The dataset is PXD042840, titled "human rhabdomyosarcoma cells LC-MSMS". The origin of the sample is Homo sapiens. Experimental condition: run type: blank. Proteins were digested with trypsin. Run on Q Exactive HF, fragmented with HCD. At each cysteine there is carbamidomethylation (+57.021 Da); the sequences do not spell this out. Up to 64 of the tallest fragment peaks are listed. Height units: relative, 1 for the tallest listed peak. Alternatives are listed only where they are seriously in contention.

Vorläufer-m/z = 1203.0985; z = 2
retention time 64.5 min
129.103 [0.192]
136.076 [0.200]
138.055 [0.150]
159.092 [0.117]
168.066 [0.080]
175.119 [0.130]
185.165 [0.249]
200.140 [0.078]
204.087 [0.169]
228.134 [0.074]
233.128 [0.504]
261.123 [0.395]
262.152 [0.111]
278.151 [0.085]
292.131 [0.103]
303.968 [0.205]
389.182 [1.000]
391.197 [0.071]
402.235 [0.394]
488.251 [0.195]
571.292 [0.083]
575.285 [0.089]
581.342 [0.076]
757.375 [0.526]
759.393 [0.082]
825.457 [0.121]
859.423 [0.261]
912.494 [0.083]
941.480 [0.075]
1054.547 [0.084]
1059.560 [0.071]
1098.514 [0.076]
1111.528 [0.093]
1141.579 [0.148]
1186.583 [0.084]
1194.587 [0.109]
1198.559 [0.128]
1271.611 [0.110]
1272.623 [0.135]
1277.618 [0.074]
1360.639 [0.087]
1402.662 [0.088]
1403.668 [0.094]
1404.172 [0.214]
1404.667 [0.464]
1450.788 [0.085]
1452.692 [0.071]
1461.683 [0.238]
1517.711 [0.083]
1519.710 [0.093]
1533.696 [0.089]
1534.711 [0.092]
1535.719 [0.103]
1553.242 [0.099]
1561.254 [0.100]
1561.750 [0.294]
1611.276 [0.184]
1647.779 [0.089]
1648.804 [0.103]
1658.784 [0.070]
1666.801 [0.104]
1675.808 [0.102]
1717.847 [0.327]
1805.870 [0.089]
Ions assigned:
y4	402.235
y7	757.375
y9	941.480
y13	1271.611
y14	1402.662
y15	1533.696
b7	759.393
b15	1535.719
b16	1648.804
y1-18	129.103
y2-18	200.140
b15-18	1517.711
precursor-17(2+)	1194.587
y13 M+1	1272.623
y14 M+1	1403.668
y15 M+1	1534.711
Best candidate: IKN(deam)GMTLLMMGSADALPEEPSAK, moderate
Neutral mass: 2404.182 Da